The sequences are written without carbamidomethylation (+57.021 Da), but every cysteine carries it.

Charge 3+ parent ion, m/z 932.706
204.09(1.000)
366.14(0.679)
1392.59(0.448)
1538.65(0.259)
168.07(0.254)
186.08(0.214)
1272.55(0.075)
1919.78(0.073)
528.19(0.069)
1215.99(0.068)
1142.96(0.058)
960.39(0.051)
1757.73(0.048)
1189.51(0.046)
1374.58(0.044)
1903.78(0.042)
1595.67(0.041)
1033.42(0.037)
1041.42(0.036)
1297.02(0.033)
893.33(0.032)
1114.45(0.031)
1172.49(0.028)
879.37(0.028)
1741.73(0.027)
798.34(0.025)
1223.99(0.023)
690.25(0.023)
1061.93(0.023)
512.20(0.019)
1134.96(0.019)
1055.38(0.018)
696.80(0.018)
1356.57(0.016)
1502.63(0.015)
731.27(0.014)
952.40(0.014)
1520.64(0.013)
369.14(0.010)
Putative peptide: no confident match

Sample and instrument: Derived from Homo sapiens. Digestion was done with trypsin. Peptides were fragmented with HCD and the spectra were recorded on Orbitrap Fusion Lumos.